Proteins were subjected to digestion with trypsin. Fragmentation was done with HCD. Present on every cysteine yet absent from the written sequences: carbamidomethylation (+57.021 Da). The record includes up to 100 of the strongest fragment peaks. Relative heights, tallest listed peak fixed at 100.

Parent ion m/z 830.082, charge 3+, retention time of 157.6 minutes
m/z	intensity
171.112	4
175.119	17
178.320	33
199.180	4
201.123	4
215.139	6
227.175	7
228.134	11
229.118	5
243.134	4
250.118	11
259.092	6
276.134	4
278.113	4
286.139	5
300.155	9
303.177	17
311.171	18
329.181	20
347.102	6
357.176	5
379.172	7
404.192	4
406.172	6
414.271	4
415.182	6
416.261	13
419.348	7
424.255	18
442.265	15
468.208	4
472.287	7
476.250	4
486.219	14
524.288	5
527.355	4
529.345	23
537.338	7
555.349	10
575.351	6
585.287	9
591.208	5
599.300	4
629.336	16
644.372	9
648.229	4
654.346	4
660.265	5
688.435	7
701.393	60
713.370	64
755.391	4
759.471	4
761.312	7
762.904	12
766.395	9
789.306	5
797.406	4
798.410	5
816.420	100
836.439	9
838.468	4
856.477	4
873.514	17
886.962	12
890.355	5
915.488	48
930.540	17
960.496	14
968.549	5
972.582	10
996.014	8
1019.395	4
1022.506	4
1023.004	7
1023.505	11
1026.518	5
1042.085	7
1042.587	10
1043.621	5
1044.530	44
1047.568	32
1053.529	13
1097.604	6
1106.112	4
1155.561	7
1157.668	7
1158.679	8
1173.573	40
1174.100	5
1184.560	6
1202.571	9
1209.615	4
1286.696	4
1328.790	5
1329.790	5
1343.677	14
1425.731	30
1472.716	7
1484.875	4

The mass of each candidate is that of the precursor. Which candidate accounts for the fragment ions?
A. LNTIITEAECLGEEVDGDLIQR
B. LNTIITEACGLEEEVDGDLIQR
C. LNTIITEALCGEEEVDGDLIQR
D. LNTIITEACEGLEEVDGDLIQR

D fits best. Ion matches (b and y): 16 for A, 16 for B, 15 for C and 18 for D.

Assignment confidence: 0.99
Annotated peaks:
171.112 → int GL
175.119 → y(1)
199.180 → int II-CO
201.123 → int EV-CO
215.139 → int TI
227.175 → int II
228.134 → b(2)
229.118 → int EV
243.134 → int LE
259.092 → int EE
286.139 → int GDL
300.155 → int EGL
303.177 → y(2)
311.171 → b(3)-H2O
329.181 → b(3)
347.102 → int CEG
414.271 → a(4)
416.261 → y(3)
424.255 → b(4)-H2O
442.265 → b(4)
527.355 → a(5)
529.345 → y(4)
537.338 → b(5)-H2O
555.349 → b(5)
644.372 → y(5)
701.393 → y(6)
798.410 → y(7)-H2O
816.420 → y(7)
838.468 → b(8)-H2O
856.477 → b(8)
915.488 → y(8)
1026.518 → y(9)-H2O
1044.530 → y(9)
1155.561 → y(10)-H2O
1173.573 → y(10)
1184.560 → b(11)-H2O
1202.571 → b(11)
1343.677 → y(12)
1472.716 → y(13)
Further peaks fit a co-eluting peptide: NYQFSGGLHGVGISVVNALSTLVR (3+, m/z 830.12): b(2) 278.113, b(3) 406.172, y(5) 575.351, y(6) 688.435, y(7) 759.471, y(8) 873.514, y(9) 972.582, y(11) 1158.679, y(13) 1328.790, y(15) 1484.875